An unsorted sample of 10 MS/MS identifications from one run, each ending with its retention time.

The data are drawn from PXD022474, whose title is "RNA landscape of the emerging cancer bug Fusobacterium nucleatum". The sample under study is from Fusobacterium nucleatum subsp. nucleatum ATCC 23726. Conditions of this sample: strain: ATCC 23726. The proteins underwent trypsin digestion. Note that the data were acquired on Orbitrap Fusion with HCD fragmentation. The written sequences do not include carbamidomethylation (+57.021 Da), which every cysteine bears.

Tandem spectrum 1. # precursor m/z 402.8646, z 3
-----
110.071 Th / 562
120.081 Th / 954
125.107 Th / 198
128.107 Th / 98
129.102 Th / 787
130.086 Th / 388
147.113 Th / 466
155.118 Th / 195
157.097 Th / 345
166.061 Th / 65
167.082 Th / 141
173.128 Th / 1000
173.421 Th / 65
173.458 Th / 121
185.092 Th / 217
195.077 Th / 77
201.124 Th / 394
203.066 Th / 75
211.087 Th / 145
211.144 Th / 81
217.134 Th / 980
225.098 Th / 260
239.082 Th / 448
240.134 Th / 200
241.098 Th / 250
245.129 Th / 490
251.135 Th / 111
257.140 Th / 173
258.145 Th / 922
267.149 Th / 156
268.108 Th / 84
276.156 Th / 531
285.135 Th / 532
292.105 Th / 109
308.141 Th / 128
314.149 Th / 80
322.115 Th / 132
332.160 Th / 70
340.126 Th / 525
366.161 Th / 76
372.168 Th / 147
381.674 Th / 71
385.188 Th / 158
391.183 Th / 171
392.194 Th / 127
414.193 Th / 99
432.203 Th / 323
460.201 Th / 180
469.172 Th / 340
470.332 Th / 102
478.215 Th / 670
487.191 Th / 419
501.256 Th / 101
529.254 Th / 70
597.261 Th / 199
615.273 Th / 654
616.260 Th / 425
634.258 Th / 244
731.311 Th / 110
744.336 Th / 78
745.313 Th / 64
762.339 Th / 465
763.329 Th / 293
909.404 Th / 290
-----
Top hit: LSPFFHSDEK
Chance of being right: 0.99
Also possible: none close
Annotated peaks: 110.071 -> H immonium; 120.081 -> F immonium; 129.102 -> y1-H2O; 130.086 -> y1-NH3; 147.113 -> y1; 157.097 -> int. SP-CO; 167.082 -> int. SP-H2O; 173.128 -> a2; 185.092 -> int. SP; 201.124 -> b2; 203.066 -> int. SD; 217.134 -> int. PF-CO; 225.098 -> int. HS; 245.129 -> int. PF; 257.140 -> int. FH-CO; 258.145 -> y2-H2O; 276.156 -> y2; 285.135 -> int. FH; 308.141 -> y5++; 314.149 -> int. SPF-H2O; 322.115 -> int. HSD-H2O; 332.160 -> int. SPF; 340.126 -> int. HSD; 372.168 -> int. FHS; 381.674 -> y6++; 391.183 -> y3; 392.194 -> int. PFF; 432.203 -> int. FFH; 460.201 -> y4-H2O; 469.172 -> int. HSDE; 478.215 -> y4; 487.191 -> int. FHSD; 529.254 -> int. PFFH; 597.261 -> y5-H2O; 615.273 -> y5; 731.311 -> int. PFFHSD; 744.336 -> y6-H2O; 745.313 -> y6-NH3; 762.339 -> y6; 909.404 -> y7
RT (min): 25.2

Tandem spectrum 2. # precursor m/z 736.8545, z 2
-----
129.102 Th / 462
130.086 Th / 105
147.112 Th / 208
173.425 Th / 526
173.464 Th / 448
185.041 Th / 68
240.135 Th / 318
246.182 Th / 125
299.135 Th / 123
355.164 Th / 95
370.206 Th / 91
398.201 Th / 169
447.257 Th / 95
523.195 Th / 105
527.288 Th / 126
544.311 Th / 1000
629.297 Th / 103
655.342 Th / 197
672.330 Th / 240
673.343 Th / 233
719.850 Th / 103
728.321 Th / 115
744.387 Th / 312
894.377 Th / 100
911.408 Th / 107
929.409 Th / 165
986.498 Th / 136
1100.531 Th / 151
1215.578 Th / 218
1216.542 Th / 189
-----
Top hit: EKDNNQAEPSNVK
Chance of being right: 0.99
Also possible: none close
Annotated peaks: 129.102 -> y1-H2O; 130.086 -> y1-NH3; 147.112 -> y1; 240.135 -> b2-H2O; 246.182 -> y2; 299.135 -> int. PSN; 355.164 -> b3-H2O; 398.201 -> int. PSNV; 447.257 -> y4; 527.288 -> y5-NH3; 544.311 -> y5; 655.342 -> y6-H2O; 672.330 -> y12++; 673.343 -> y6; 744.387 -> y7; 929.409 -> b8; 986.498 -> y9; 1100.531 -> y10; 1215.578 -> y11
RT (min): 14.5

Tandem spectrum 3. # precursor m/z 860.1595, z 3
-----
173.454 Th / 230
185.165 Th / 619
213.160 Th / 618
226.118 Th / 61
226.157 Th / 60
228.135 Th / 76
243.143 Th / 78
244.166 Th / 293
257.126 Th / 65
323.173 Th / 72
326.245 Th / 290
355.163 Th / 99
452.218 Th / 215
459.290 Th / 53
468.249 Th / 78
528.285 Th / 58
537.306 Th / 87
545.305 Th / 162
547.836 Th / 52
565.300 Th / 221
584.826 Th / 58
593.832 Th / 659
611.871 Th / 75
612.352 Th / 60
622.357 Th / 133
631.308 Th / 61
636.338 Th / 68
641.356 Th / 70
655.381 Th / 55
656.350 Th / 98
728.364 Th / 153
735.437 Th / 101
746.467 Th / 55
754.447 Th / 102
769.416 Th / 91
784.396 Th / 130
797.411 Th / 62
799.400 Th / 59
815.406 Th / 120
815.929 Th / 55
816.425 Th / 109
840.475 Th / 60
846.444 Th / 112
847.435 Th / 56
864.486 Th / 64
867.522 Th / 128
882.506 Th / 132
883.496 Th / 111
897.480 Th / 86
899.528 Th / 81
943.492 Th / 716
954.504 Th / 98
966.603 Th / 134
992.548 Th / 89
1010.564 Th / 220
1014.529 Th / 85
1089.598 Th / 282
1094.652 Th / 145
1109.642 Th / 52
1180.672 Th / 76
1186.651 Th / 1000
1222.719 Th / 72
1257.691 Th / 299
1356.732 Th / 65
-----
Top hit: IVLINKGEVQQVAPPQEIYSKPK
Chance of being right: 0.99
Also possible: none close
Annotated peaks: 185.165 -> a2; 213.160 -> b2; 226.118 -> int. PQ; 226.157 -> y2-H2O; 228.135 -> int. IN; 244.166 -> y2; 257.126 -> int. QQ; 323.173 -> int. PPQ; 326.245 -> b3; 355.163 -> int. PQE; 452.218 -> int. PPQE; 459.290 -> y4; 468.249 -> int. PQEI; 545.305 -> y9++; 547.836 -> b10++; 565.300 -> int. PPQEI; 584.826 -> y10-H2O++; 593.832 -> y10++; 611.871 -> b11++; 622.357 -> y5; 631.308 -> int. PQEIY; 728.364 -> int. PPQEIY; 735.437 -> y6; 864.486 -> y7; 867.522 -> b8; 966.603 -> b9; 992.548 -> y8; 1089.598 -> y9; 1094.652 -> b10; 1186.651 -> y10; 1222.719 -> b11; 1257.691 -> y11; 1356.732 -> y12
RT (min): 26.2

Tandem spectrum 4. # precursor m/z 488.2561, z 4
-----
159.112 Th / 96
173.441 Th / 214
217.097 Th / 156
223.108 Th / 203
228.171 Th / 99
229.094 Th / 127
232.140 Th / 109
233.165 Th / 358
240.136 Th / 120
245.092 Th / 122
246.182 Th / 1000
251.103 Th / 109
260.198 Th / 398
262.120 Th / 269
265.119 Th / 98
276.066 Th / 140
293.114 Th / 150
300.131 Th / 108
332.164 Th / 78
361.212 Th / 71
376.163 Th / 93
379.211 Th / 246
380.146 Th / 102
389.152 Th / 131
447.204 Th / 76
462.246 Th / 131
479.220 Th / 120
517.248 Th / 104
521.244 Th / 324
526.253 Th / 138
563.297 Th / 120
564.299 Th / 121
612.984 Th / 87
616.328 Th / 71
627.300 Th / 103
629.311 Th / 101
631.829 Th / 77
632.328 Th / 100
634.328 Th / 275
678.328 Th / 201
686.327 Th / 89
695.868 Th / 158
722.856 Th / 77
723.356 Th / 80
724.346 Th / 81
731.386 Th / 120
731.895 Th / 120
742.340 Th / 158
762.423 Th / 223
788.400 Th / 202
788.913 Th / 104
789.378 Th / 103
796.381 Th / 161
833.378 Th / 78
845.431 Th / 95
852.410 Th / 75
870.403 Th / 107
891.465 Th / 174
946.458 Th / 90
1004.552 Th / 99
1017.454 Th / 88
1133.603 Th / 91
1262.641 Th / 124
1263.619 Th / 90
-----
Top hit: IFNNAKEELEKICDVK
Chance of being right: 0.99
Also possible: none close
Annotated peaks: 228.171 -> y2-H2O; 233.165 -> a2; 246.182 -> y2; 300.131 -> int. NNA; 361.212 -> y3; 376.163 -> int. FNN; 389.152 -> int. ICD; 447.204 -> int. FNNA; 517.248 -> int. KICD; 521.244 -> y4; 612.984 -> y15+++; 616.328 -> y5-H2O; 631.829 -> y10++; 632.328 -> y10++ isotope; 634.328 -> y5; 695.868 -> y11++; 731.386 -> y12++; 762.423 -> y6; 788.400 -> y13++; 845.431 -> y14++; 891.465 -> y7; 946.458 -> b8; 1004.552 -> y8; 1133.603 -> y9; 1262.641 -> y10
RT (min): 26.9

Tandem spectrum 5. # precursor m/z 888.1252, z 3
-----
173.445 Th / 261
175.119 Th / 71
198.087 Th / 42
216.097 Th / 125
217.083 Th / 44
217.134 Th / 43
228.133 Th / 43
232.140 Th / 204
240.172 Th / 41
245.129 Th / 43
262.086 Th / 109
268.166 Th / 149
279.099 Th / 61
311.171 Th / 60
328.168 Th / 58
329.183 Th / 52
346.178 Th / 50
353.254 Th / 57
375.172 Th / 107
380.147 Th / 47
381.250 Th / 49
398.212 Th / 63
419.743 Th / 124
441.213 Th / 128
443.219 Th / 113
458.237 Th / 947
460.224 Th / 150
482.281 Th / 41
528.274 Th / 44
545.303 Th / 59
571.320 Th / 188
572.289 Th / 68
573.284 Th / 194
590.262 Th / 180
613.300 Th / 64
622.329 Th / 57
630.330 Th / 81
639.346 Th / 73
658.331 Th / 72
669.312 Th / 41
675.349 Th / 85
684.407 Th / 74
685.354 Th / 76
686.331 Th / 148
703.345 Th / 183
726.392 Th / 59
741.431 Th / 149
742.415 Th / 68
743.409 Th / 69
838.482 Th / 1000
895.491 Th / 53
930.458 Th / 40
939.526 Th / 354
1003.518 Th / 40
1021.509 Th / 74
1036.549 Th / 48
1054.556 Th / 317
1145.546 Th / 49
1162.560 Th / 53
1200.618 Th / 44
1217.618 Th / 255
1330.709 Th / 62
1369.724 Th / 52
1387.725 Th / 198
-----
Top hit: NTLNM[+15.9949]IPFTNIGLYDTPGLIPEGR
Chance of being right: 0.99
Also possible: none close
Annotated peaks: 175.119 -> y1; 198.087 -> b2-H2O; 216.097 -> b2; 217.083 -> int. DT; 217.134 -> int. PF-CO; 228.133 -> int. LN; 232.140 -> y2; 245.129 -> int. PF; 262.086 -> int. NM[+15.9949]; 268.166 -> int. PGL; 279.099 -> int. YD; 311.171 -> b3-H2O; 328.168 -> int. PFT-H2O; 329.183 -> b3; 346.178 -> int. PFT; 375.172 -> int. LNM[+15.9949]; 380.147 -> int. YDT; 381.250 -> int. PGLI; 419.743 -> y8++; 441.213 -> y4-NH3; 458.237 -> y4; 571.320 -> y5; 590.262 -> b5; 630.330 -> int. PFTNIG; 639.346 -> b6-CH4SO; 675.349 -> a6; 684.407 -> y6; 685.354 -> y13-H2O++; 703.345 -> b6; 741.431 -> y7; 838.482 -> y8; 939.526 -> y9; 1036.549 -> y10-H2O; 1054.556 -> y10; 1162.560 -> b10; 1217.618 -> y11; 1330.709 -> y12; 1369.724 -> y13-H2O; 1387.725 -> y13
RT (min): 37.1

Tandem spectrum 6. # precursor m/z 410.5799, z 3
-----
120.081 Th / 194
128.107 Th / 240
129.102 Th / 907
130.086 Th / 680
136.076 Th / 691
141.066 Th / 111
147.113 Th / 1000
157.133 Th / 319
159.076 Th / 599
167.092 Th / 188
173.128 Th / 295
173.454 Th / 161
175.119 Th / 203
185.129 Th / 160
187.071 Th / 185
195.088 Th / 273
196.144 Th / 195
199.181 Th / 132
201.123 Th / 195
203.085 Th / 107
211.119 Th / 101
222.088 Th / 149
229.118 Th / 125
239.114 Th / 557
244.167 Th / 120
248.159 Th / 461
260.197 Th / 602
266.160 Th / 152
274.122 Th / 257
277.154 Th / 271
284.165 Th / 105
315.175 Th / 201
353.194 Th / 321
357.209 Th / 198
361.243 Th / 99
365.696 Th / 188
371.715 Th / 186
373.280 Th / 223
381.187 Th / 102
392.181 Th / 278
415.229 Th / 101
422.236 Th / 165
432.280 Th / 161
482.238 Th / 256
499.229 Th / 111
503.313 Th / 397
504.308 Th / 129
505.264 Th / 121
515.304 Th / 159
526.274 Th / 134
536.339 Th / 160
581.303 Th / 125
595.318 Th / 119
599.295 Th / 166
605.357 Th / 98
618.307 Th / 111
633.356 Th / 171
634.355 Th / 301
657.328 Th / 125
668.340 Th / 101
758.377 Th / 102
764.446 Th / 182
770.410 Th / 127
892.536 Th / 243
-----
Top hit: VTHKDLYLLK
Chance of being right: 0.99
Also possible: none close
Annotated peaks: 129.102 -> y1-H2O; 130.086 -> y1-NH3; 136.076 -> Y immonium; 147.113 -> y1; 173.128 -> a2; 201.123 -> b2; 260.197 -> y2; 373.280 -> y3; 381.187 -> int. HKD; 392.181 -> int. DLY; 482.238 -> int. THKD; 505.264 -> int. DLYL; 515.304 -> y8++; 536.339 -> y4; 581.303 -> b5; 764.446 -> y6; 892.536 -> y7
RT (min): 22.9

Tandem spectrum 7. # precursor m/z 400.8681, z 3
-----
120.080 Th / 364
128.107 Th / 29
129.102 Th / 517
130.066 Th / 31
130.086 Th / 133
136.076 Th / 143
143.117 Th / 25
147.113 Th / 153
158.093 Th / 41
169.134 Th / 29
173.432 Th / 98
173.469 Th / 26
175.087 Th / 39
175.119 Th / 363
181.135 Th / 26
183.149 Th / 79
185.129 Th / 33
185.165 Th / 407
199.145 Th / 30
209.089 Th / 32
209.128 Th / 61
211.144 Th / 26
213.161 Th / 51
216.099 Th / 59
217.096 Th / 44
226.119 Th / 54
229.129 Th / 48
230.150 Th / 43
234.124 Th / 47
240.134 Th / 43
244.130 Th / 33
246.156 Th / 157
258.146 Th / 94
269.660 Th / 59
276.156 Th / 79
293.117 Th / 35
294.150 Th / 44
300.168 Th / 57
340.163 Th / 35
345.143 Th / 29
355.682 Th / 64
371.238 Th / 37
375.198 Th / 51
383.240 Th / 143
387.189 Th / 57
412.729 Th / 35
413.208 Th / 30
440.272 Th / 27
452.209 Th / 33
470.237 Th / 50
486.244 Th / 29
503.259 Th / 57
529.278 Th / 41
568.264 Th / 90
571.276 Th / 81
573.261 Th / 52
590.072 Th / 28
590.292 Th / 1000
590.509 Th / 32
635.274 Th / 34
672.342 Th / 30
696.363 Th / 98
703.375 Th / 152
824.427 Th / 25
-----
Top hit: NFDKKYEEK
Chance of being right: 0.99
Also possible: none close
Annotated peaks: 120.080 -> F immonium; 129.102 -> y1-H2O; 130.066 -> y2-NH3++; 130.086 -> y1-NH3; 136.076 -> Y immonium; 147.113 -> y1; 234.124 -> a2; 258.146 -> y2-H2O; 276.156 -> y2; 340.163 -> y5-NH3++; 387.189 -> y3-H2O; 412.729 -> y6++; 470.237 -> y7++; 568.264 -> y4; 696.363 -> y5
RT (min): 15.9

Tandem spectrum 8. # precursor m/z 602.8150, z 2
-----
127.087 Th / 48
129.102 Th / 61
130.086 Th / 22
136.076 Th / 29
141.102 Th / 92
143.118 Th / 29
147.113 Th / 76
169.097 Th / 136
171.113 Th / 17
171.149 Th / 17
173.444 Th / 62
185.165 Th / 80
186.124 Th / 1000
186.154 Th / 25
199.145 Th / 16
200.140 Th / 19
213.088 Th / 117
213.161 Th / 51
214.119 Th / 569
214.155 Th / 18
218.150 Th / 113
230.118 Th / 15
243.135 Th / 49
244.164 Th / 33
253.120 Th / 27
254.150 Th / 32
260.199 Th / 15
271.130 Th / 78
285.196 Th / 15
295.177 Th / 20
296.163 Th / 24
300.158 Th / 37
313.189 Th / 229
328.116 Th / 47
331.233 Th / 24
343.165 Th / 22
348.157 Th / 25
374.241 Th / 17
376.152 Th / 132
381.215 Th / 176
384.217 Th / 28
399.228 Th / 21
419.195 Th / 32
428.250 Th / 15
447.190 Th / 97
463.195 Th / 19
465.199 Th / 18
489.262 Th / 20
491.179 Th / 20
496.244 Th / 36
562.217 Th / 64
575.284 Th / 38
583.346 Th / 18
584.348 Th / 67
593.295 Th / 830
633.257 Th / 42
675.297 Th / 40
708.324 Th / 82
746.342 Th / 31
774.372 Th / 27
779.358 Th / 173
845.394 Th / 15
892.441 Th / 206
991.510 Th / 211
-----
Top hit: NVVLADPDYAK
Chance of being right: 0.99
Also possible: none close
Annotated peaks: 129.102 -> y1-H2O; 130.086 -> y1-NH3; 136.076 -> Y immonium; 147.113 -> y1; 171.149 -> int. VV-CO; 185.165 -> int. VL-CO; 186.124 -> a2; 199.145 -> int. VV; 200.140 -> y2-H2O; 213.088 -> int. DP; 213.161 -> int. VL; 214.119 -> b2; 218.150 -> y2; 285.196 -> a3; 295.177 -> b3-H2O; 296.163 -> b3-NH3; 300.158 -> int. LAD; 313.189 -> b3; 328.116 -> int. DPD; 376.152 -> int. PDY; 381.215 -> y3; 399.228 -> int. VLAD; 447.190 -> int. PDYA; 491.179 -> int. DPDY; 496.244 -> y4; 575.284 -> y5-H2O; 593.295 -> y5; 708.324 -> y6; 779.358 -> y7; 892.441 -> y8; 991.510 -> y9
RT (min): 25.3

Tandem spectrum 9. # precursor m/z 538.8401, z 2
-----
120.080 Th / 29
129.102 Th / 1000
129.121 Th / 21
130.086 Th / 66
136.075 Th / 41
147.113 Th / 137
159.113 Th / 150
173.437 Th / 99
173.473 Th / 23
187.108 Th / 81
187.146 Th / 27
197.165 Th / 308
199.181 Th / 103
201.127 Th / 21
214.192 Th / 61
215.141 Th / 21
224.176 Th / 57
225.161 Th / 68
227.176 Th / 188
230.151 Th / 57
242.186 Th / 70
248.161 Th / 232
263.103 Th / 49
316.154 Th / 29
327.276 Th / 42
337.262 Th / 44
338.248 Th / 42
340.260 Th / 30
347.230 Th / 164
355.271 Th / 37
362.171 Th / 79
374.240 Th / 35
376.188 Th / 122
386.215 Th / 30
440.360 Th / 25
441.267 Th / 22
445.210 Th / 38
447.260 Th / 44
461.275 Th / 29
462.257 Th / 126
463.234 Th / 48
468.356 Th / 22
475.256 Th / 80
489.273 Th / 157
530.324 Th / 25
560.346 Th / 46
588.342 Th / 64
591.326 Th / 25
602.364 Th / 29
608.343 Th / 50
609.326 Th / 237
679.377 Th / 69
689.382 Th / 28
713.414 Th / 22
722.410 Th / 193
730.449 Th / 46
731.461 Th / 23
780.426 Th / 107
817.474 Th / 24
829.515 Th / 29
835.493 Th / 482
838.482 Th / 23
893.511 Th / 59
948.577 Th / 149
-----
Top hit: KILIFDVTK
Chance of being right: 0.99
Also possible: none close
Annotated peaks: 120.080 -> F immonium; 129.102 -> y1-H2O; 130.086 -> y1-NH3; 147.113 -> y1; 199.181 -> int. IL-CO; 214.192 -> a2; 224.176 -> b2-H2O; 225.161 -> b2-NH3; 227.176 -> int. IL; 230.151 -> y2-H2O; 242.186 -> b2; 248.161 -> y2; 263.103 -> int. FD; 316.154 -> int. DVT; 327.276 -> a3; 337.262 -> b3-H2O; 338.248 -> b3-NH3; 340.260 -> int. ILI; 347.230 -> y3; 355.271 -> b3; 362.171 -> int. FDV; 376.188 -> int. IFD; 440.360 -> a4; 462.257 -> y4; 468.356 -> b4; 475.256 -> int. IFDV; 489.273 -> int. LIFD; 530.324 -> precursor-NH3++; 609.326 -> y5; 722.410 -> y6; 730.449 -> b6; 829.515 -> b7; 835.493 -> y7; 948.577 -> y8
RT (min): 29.2

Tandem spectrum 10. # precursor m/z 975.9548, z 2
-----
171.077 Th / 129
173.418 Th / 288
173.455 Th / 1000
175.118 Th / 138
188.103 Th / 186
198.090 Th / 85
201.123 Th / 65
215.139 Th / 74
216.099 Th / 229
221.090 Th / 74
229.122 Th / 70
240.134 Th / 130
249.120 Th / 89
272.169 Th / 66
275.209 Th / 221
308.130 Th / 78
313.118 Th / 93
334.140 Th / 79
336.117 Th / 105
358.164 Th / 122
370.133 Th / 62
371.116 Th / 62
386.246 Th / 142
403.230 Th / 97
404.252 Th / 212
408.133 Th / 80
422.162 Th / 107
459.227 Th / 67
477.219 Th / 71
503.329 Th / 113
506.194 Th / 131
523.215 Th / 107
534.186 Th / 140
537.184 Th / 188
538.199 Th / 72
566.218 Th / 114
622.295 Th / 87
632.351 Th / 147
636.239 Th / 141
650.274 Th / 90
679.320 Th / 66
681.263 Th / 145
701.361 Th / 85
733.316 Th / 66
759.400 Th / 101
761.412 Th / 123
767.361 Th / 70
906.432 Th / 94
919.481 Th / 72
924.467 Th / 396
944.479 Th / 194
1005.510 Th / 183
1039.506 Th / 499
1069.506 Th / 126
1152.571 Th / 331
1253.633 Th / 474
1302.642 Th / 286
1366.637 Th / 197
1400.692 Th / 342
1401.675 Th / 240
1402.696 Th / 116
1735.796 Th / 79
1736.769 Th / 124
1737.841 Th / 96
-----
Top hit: NTDGYFTIDYEEVEKK
Chance of being right: 0.99
Also possible: none close
Annotated peaks: 188.103 -> a2; 198.090 -> b2-H2O; 215.139 -> int. TI; 216.099 -> b2; 275.209 -> y2; 313.118 -> b3-H2O; 358.164 -> int. EEV; 370.133 -> b4-H2O; 371.116 -> b4-NH3; 386.246 -> y3-H2O; 404.252 -> y3; 503.329 -> y4; 534.186 -> b5-NH3; 537.184 -> int. DYEE; 632.351 -> y5; 681.263 -> b6-NH3; 761.412 -> y6; 924.467 -> y7; 1039.506 -> y8; 1152.571 -> y9; 1253.633 -> y10; 1400.692 -> y11; 1735.796 -> y14
RT (min): 28.4